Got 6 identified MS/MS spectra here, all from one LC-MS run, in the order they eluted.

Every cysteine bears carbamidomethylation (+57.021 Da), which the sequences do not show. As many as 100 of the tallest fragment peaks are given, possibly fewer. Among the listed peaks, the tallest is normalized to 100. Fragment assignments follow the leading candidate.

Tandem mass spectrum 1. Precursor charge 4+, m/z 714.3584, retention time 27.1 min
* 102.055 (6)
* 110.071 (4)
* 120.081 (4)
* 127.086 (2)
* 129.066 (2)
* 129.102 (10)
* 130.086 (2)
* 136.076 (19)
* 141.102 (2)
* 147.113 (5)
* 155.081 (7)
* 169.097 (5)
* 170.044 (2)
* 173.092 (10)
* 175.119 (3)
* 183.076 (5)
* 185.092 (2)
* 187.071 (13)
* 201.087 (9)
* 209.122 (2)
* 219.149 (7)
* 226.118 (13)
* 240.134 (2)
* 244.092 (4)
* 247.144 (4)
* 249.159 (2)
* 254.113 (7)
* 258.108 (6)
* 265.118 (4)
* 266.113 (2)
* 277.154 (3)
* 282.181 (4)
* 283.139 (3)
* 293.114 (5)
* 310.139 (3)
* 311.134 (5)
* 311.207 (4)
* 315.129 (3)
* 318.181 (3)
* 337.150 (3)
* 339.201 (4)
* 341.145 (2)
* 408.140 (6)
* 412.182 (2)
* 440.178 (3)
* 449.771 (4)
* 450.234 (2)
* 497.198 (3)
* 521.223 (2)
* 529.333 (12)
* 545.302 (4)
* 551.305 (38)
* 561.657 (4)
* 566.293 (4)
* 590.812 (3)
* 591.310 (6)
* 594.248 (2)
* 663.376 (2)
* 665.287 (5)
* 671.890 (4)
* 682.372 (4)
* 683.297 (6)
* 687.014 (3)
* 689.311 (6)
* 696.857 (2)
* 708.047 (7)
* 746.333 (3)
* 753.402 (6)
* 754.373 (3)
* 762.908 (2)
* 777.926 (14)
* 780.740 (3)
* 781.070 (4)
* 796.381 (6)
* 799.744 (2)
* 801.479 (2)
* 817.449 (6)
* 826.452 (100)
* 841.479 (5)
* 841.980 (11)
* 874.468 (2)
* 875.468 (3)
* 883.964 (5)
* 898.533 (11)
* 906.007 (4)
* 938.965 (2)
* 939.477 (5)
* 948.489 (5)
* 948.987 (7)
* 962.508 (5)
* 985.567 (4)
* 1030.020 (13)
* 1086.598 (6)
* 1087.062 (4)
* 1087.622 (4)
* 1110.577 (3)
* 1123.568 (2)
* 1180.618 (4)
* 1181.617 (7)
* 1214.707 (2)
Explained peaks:
147.113: y(1)
529.333: y(5)
801.479: y(8)
898.533: y(9)
449.771: y(9)^2
985.567: y(10)
1214.707: y(12)
671.890: y(13)^2
777.926: y(15)^2
826.452: y(16)^2
551.305: y(16)^3
883.964: y(17)^2
948.489: y(18)^2
1030.020: y(19)^2
687.014: y(19)^3
780.740: y(22)^3
799.744: y(23)^3
201.087: b(2)
683.297: b(8)
796.381: b(9)
129.102: y(1)-H2O
130.086: y(1)-NH3
663.376: y(13)-NH3^2
817.449: y(16)-H2O^2
939.477: y(18)-H2O^2
183.076: b(2)-H2O
254.113: b(3)-H2O
311.134: b(4)-H2O
440.178: b(5)-H2O
497.198: b(6)-H2O
594.248: b(7)-H2O
665.287: b(8)-H2O
102.055: a(1)
173.092: a(2)
127.086: GP-CO internal
129.066: AG internal
141.102: PA-CO internal
155.081: GP internal
169.097: PA internal
185.092: SP internal
187.071: GE internal
226.118: GPA internal
244.092: DQ internal
249.159: LY-CO internal
258.108: AGE internal
265.118: YE-CO internal
277.154: LY internal
282.181: PAL internal
293.114: YE internal
310.139: DPP internal
315.129: AGEG internal
339.201: GPAL internal
341.145: PDQ internal
408.140: YED internal
521.223: LYED internal
566.293: PPDQK internal
689.311: PALYED internal
136.076: immonium Y
781.070: y(22)^3 iso1
948.987: y(18)^2 iso1
Plausible peptides:
#1 EAAGEGPALYEDPPDQKTSPSGKPATLK [almost certain]
Formula: C124H196N32O45 | Mass error: +0.4 ppm | Explained intensity: 75% | Bond coverage: 16 of 27 | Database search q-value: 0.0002 | Residues whose order the peaks leave open: E1-A2, A3-E5, P7-A8, P14-D15, K17-T18, S21-K23, P24-L27

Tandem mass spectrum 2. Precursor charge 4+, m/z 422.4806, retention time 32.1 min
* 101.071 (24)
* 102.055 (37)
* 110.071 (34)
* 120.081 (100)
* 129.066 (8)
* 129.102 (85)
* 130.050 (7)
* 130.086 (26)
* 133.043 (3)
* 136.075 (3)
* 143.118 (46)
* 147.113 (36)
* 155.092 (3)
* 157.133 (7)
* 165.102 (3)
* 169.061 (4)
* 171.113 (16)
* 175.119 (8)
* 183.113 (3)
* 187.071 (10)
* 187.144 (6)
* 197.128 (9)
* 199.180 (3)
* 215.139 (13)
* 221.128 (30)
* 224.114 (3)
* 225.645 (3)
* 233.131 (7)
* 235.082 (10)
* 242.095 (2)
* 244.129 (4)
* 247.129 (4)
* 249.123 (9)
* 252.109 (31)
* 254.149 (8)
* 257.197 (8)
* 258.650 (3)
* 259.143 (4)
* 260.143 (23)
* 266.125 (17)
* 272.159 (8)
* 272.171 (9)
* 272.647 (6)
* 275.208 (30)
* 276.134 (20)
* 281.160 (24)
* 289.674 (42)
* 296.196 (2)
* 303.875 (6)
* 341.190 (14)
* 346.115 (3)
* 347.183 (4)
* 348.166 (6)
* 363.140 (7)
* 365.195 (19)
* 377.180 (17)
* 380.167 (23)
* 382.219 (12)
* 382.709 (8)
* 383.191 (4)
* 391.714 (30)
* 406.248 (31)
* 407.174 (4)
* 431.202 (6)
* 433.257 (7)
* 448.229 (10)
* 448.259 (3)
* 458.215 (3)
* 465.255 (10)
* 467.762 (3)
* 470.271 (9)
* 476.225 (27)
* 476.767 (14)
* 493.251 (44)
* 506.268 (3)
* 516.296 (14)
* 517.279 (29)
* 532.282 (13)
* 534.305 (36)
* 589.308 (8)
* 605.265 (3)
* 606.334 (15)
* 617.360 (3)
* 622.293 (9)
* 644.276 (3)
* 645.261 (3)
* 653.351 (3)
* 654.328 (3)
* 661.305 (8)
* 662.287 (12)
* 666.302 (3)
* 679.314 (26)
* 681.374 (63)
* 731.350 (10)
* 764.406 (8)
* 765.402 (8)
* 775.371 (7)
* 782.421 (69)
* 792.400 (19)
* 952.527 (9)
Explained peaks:
147.113: y(1)
275.208: y(2)
406.248: y(3)
534.305: y(4)
681.374: y(5)
341.190: y(5)^2
782.421: y(6)
391.714: y(6)^2
448.259: y(7)^2
952.527: y(8)
476.767: y(8)^2
365.195: b(3)
493.251: b(4)
247.129: b(4)^2
606.334: b(5)
792.400: b(7)
129.102: y(1)-H2O
130.086: y(1)-NH3
257.197: y(2)-H2O
516.296: y(4)-H2O
517.279: y(4)-NH3
259.143: y(4)-NH3^2
764.406: y(6)-H2O
765.402: y(6)-NH3
382.709: y(6)-H2O^2
467.762: y(8)-H2O^2
532.282: y(9)-H2O^2
653.351: y(11)-NH3^2
347.183: b(3)-H2O
348.166: b(3)-NH3
476.225: b(4)-NH3
589.308: b(5)-NH3
775.371: b(7)-NH3
465.255: a(4)
143.118: GL-CO internal
169.061: EG-H2O internal
171.113: GL internal
187.071: EG internal
187.144: LT-CO internal
197.128: LT-H2O internal
215.139: LT internal
221.128: TF-CO internal
224.114: NH-CO internal
249.123: TF internal
252.109: NH internal
254.149: GLT-H2O internal
260.143: MK internal
266.125: HQ internal
272.159: GLT internal
276.134: FQ internal
377.180: TFQ internal
380.167: NHQ internal
407.174: FQM internal
101.071: immonium Q
102.055: immonium E
110.071: immonium H
120.081: immonium F
Plausible peptides:
#1 LNHQLEGLTFQMKK [almost certain]
Formula: C75H123N21O21S | Mass error: +0.6 ppm | Explained intensity: 79% | Bond coverage: 11 of 13 | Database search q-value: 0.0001 | Residues whose order the peaks leave open: L1-H3

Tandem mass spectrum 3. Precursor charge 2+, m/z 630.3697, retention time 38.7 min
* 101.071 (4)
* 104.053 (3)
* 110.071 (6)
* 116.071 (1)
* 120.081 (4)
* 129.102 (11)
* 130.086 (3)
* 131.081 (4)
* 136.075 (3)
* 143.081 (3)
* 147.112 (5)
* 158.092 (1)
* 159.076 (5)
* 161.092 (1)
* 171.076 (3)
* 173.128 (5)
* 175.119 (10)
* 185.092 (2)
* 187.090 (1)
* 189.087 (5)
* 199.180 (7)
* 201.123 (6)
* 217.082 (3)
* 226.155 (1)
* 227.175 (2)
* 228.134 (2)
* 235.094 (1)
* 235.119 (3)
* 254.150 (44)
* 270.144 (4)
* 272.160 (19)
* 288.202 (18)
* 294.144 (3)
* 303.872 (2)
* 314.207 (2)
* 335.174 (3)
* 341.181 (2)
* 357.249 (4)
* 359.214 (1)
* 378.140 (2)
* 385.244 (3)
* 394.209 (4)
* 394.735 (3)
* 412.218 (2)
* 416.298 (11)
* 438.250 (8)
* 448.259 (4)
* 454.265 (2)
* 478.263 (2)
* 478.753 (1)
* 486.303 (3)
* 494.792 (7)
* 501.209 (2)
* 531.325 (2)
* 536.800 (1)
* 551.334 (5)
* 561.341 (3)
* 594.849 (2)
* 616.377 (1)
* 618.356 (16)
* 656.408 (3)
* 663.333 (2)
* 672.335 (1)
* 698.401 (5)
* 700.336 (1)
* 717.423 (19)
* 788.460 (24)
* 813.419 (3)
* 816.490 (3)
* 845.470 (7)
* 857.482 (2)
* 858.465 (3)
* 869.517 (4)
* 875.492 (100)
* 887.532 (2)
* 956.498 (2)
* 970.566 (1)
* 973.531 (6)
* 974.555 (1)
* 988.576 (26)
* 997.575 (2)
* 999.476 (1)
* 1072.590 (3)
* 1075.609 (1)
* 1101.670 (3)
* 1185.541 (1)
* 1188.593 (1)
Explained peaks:
175.119: y(1)
288.202: y(2)
416.298: y(3)
531.325: y(4)
618.356: y(5)
717.423: y(6)
359.214: y(6)^2
788.460: y(7)
394.735: y(7)^2
875.492: y(8)
438.250: y(8)^2
988.576: y(9)
494.792: y(9)^2
1101.670: y(10)
551.334: y(10)^2
594.849: y(11)^2
159.076: b(2)
272.160: b(3)
385.244: b(4)
158.092: y(1)-NH3
857.482: y(8)-H2O
858.465: y(8)-NH3
970.566: y(9)-H2O
254.150: b(3)-H2O
454.265: b(5)-H2O
131.081: a(2)
357.249: a(4)
173.128: SL-CO internal
199.180: LI-CO internal
201.123: SL internal
227.175: LI internal
314.207: SLI internal
Plausible peptides:
#1 ASLISAVSDKLR [almost certain]
Formula: C54H98N16O18 | Mass error: +0.3 ppm | Explained intensity: 71% | Bond coverage: 11 of 11 | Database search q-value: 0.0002 | Residues whose order the peaks leave open: none

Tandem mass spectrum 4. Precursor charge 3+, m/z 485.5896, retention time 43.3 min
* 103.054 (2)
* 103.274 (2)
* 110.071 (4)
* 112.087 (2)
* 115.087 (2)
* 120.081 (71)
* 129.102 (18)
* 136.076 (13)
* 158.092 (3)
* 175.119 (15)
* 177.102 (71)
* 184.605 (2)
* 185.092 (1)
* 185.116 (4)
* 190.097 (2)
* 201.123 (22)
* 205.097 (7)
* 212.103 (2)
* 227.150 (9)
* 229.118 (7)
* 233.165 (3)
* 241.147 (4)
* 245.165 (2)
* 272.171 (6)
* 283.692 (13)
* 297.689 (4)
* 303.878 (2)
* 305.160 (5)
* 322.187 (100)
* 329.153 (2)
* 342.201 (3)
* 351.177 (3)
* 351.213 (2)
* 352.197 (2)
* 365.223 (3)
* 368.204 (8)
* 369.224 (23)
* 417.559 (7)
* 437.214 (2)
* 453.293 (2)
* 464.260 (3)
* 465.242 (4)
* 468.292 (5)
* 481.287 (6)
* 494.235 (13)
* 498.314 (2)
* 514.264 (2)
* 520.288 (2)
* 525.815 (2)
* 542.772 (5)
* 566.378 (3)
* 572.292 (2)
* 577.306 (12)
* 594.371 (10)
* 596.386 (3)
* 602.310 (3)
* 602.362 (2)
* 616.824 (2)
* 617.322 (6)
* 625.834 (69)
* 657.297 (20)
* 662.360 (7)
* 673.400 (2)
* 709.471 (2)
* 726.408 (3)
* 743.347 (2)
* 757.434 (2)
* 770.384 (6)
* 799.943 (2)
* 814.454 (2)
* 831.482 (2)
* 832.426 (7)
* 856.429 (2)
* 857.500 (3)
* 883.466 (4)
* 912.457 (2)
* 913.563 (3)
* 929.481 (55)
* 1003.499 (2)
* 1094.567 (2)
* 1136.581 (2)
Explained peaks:
175.119: y(1)
322.187: y(2)
437.214: y(3)
494.235: y(4)
657.297: y(5)
329.153: y(5)^2
770.384: y(6)
883.466: y(7)
520.288: y(8)^2
577.306: y(9)^2
625.834: y(10)^2
417.559: y(10)^3
205.097: b(2)
572.292: b(5)
158.092: y(1)-NH3
305.160: y(2)-NH3
1136.581: y(9)-NH3
616.824: y(10)-H2O^2
617.322: y(10)-NH3^2
177.102: a(2)
212.103: PN internal
368.204: PNR internal
481.287: PNRI internal
594.371: PNRIL internal
757.434: PNRILY internal
112.087: immonium R-NH3
120.081: immonium F
136.076: immonium Y
Plausible peptides:
#1 GFPNRILYGDFR [almost certain]
Formula: C68H99N19O17 | Mass error: +0.2 ppm | Explained intensity: 63% | Bond coverage: 10 of 11 | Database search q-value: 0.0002 | Residues whose order the peaks leave open: G1-F2
Further peaks fit a co-eluting peptide: DLLFKDSAHGFLKVPPR (4+, m/z 485.77): b(2) 229.118, y(2) 272.171, b(3) 342.201, y(3) 369.224, y(4) 468.292, y(5) 596.386, y(6) 709.471, y(8) 913.563

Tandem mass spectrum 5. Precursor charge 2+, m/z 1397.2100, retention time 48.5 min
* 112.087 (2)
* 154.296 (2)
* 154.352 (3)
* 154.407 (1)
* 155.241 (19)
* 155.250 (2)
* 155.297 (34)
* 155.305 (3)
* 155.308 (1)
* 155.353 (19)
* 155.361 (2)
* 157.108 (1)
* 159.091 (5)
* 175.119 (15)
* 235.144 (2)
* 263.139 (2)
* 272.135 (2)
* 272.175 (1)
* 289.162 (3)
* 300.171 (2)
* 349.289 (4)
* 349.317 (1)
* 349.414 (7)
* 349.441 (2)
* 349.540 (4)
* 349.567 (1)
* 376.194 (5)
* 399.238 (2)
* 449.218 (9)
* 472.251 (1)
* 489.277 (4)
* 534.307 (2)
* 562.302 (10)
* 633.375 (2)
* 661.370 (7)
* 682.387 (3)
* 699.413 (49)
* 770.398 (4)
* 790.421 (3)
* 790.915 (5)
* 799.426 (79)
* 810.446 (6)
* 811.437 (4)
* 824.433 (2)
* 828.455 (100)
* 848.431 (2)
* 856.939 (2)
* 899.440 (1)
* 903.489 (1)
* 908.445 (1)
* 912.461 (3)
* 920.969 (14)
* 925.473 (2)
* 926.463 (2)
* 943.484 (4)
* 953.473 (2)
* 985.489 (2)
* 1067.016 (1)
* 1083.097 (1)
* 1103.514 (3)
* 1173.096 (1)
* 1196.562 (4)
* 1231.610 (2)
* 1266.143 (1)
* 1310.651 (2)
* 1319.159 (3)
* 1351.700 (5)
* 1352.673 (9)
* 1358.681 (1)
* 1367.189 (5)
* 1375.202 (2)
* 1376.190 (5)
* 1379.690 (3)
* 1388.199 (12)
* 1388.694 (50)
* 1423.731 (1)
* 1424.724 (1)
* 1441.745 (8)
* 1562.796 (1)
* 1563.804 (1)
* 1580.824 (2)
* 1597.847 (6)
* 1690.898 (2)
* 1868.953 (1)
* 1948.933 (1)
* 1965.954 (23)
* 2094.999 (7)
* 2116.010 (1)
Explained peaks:
175.119: y(1)
289.162: y(2)
376.194: y(3)
489.277: y(4)
699.413: y(6)
828.455: y(7)
943.484: y(8)
1103.514: y(9)
1231.610: y(10)
1441.745: y(12)
1597.847: y(13)
799.426: y(13)^2
856.939: y(14)^2
920.969: y(15)^2
985.489: y(16)^2
1067.016: y(17)^2
1173.096: y(19)^2
1266.143: y(20)^2
263.139: b(2)
449.218: b(3)
562.302: b(4)
661.370: b(5)
824.433: b(6)
953.473: b(7)
1196.562: b(9)
1352.673: b(10)
1562.796: b(12)
1690.898: b(13)
1965.954: b(15)
2094.999: b(16)
157.108: y(1)-H2O
272.135: y(2)-NH3
472.251: y(4)-NH3
682.387: y(6)-NH3
810.446: y(7)-H2O
811.437: y(7)-NH3
925.473: y(8)-H2O
926.463: y(8)-NH3
1423.731: y(12)-H2O
1424.724: y(12)-NH3
1580.824: y(13)-NH3
790.421: y(13)-H2O^2
790.915: y(13)-NH3^2
848.431: y(14)-NH3^2
912.461: y(15)-NH3^2
2116.010: y(17)-NH3
1948.933: b(15)-NH3
235.144: a(2)
534.307: a(4)
633.375: a(5)
1388.199: p-H2O^2
1388.694: p-NH3^2
272.175: WL-CO internal
300.171: WL internal
399.238: VWL internal
112.087: immonium R-NH3
159.091: immonium W
1563.804: b(12) iso1
Plausible peptides:
#1 YVWLVYEQDRPLKCDEPILSNR [almost certain]
Formula: C126H193N33O37S | Mass error: +3.5 ppm | Explained intensity: 78% | Bond coverage: 18 of 21 | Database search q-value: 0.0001 | Residues whose order the peaks leave open: Y1-V2, P11-L12, P17-I18

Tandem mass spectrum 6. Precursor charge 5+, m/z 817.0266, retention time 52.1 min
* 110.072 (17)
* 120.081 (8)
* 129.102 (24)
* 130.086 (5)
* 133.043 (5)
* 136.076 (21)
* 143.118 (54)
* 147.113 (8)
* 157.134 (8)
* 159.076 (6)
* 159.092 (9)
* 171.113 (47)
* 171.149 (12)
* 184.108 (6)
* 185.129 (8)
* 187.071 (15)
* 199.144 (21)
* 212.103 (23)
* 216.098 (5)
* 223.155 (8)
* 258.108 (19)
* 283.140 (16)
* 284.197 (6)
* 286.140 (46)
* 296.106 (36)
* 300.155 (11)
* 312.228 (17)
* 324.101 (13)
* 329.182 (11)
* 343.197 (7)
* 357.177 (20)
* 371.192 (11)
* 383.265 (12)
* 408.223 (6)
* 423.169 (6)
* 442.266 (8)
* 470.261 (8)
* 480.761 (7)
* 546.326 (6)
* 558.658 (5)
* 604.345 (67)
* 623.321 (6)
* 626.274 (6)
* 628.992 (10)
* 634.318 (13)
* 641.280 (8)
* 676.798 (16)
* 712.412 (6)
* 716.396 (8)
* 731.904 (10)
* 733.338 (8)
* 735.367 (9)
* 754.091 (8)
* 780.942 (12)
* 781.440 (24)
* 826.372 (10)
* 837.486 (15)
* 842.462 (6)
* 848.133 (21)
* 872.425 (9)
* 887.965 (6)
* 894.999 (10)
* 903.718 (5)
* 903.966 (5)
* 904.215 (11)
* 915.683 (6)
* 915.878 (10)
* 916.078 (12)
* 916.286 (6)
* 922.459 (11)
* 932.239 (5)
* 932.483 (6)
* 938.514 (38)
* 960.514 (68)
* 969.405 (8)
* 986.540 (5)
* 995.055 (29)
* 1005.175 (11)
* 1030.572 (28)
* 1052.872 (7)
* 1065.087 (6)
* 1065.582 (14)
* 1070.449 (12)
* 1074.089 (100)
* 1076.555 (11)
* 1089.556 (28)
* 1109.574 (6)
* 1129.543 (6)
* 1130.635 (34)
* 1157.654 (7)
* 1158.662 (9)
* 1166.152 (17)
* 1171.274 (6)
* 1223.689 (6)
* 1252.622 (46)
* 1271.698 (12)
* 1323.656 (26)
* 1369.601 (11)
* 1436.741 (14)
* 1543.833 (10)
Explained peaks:
147.113: y(1)
408.223: y(3)
604.345: y(5)
712.412: y(12)^2
780.942: y(13)^2
837.486: y(14)^2
558.658: y(14)^3
894.999: y(15)^2
938.514: y(16)^2
995.055: y(17)^2
1030.572: y(18)^2
1074.089: y(19)^2
716.396: y(19)^3
1130.635: y(20)^2
754.091: y(20)^3
1166.152: y(21)^2
1271.698: y(23)^2
848.133: y(23)^3
171.113: b(2)
286.140: b(3)
357.177: b(4)
470.261: b(5)
129.102: y(1)-H2O
130.086: y(1)-NH3
986.540: y(17)-NH3^2
1065.087: y(19)-H2O^2
1065.582: y(19)-NH3^2
143.118: a(2)
329.182: a(4)
442.266: a(5)
157.134: AL-CO internal
159.076: SA internal
184.108: PN-CO internal
185.129: AL internal
187.071: AD internal
212.103: PN internal
216.098: TN internal
258.108: ADA internal
283.140: PNA internal
300.155: DAL internal
343.197: ALSA internal
371.192: ADAL internal
110.072: immonium H
120.081: immonium F
Plausible peptides:
#1 VADALTNAVAHVDDM(+15.99)PNALSALSDLHAHKLRVDPVNFK [highly likely]
Formula: C178H286N52O56S | Mass error: +2.8 ppm | Explained intensity: 55% | Bond coverage: 18 of 37 | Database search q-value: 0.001 | Residues whose order the peaks leave open: V1-A2, T6-M15, P16-N17, A27-D33, P34-V35, N36-F37

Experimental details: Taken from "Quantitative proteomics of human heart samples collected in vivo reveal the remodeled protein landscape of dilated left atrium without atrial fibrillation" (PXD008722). Sample species: Homo sapiens. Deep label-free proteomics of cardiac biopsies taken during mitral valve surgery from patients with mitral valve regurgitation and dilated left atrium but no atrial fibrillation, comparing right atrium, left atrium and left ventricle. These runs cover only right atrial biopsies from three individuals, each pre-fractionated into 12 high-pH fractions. Sample conditions: material: right atrium biopsy; clinical group: mitral valve regurgitation; fraction: 5. Cleaved with trypsin. Note that the data were acquired on Q Exactive with HCD fragmentation.